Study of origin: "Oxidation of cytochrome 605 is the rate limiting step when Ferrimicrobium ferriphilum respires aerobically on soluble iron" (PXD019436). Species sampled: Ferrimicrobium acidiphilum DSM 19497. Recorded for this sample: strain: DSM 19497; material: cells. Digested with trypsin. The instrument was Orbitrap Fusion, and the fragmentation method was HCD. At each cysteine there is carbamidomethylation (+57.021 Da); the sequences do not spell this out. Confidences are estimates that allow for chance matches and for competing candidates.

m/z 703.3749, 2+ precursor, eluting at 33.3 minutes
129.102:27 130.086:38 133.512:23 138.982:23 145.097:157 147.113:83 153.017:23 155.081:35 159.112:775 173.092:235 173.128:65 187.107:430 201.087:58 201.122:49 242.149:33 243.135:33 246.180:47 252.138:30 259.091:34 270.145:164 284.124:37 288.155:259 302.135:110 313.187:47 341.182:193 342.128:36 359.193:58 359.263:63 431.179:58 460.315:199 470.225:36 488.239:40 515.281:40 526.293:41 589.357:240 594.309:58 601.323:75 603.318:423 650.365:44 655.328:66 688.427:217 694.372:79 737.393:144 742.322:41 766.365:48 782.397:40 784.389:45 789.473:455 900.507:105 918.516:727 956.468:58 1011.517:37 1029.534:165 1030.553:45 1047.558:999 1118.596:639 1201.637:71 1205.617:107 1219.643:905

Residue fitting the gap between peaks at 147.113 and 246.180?
The gap comes to 99.067. The residue that fits is valine (V), residue mass 99.068.

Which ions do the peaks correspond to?
m/z 129.102: y1-18
m/z 130.086: y1-17
m/z 145.097: int. TA-28
m/z 147.113: y1
m/z 155.081: int. TA-18
m/z 159.112: a2
m/z 173.092: int. TA
m/z 173.128: int. VT-28
m/z 187.107: b2
m/z 201.087: int. AE
m/z 201.122: int. VT
m/z 246.180: y2
m/z 259.091: int. EE
m/z 270.145: b3-18
m/z 284.124: int. TAE-18
m/z 288.155: b3
m/z 302.135: int. TAE
m/z 341.182: b4-18
m/z 359.193: b4
m/z 359.263: y3
m/z 431.179: int. TAEE
m/z 460.315: y4
m/z 470.225: b5-18
m/z 488.239: b5
m/z 515.281: y9-18^2+
m/z 589.357: y5
m/z 601.323: y11-18^2+
m/z 688.427: y6
m/z 694.372: precursor-18^2+
m/z 789.473: y7
m/z 900.507: y8-18
m/z 918.516: y8
m/z 1047.558: y9
m/z 1118.596: y10
m/z 1201.637: y11-18
m/z 1219.643: y11

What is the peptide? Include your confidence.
{"SVTAEETVETLVK": "99%"}